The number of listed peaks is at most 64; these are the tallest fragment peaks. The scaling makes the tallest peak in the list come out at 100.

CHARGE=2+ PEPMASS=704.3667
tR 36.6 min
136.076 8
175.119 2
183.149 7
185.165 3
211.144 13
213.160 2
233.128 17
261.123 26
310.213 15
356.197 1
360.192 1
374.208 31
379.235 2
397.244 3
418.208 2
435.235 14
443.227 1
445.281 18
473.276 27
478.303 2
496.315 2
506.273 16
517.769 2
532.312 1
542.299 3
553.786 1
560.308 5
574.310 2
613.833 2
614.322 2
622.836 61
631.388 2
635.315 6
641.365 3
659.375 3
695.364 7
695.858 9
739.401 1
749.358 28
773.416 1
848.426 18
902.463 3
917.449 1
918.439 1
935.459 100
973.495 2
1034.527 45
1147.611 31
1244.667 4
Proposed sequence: YPLVSVNEAPYR
Chance of being right: 0.99
Could also be: none
Modified residues: none; Molecular formula: C65H98N16O19; Calculated mass: 1406.7194 Da; Neutral mass: 1406.719 Da; Residues the ladder does not order: P10-Y11
What each peak is:
136.076 8 = immonium Y
175.119 2 = y(1)+
183.149 7 = int PL-CO
185.165 3 = int LV-CO
211.144 13 = int PL
213.160 2 = int LV
233.128 17 = a(2)+
261.123 26 = b(2)+
310.213 15 = int PLV
356.197 1 = b(3)-H2O+
360.192 1 = ?
374.208 31 = b(3)+
379.235 2 = ?
397.244 3 = int PLVS
418.208 2 = y(3)-NH3+
435.235 14 = y(3)+
443.227 1 = ?
445.281 18 = a(4)+
473.276 27 = b(4)+
478.303 2 = ?
496.315 2 = int PLVSV
506.273 16 = y(4)+
517.769 2 = y(9)++
532.312 1 = a(5)+
542.299 3 = b(5)-H2O+
553.786 1 = ?
560.308 5 = b(5)+
574.310 2 = y(10)++
613.833 2 = y(11)-H2O++
614.322 2 = y(11)-NH3++
622.836 61 = y(11)++
631.388 2 = ?
635.315 6 = y(5)+
641.365 3 = b(6)-H2O+
659.375 3 = b(6)+
695.364 7 = parent-H2O++
695.858 9 = parent-NH3++
739.401 1 = ?
749.358 28 = y(6)+
773.416 1 = b(7)+
848.426 18 = y(7)+
902.463 3 = b(8)+
917.449 1 = y(8)-H2O+
918.439 1 = y(8)-NH3+
935.459 100 = y(8)+
973.495 2 = b(9)+
1034.527 45 = y(9)+
1147.611 31 = y(10)+
1244.667 4 = y(11)+

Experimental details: Recorded for this sample: run type: standard. The fragments were produced by HCD. Sample: chemically synthesised peptides.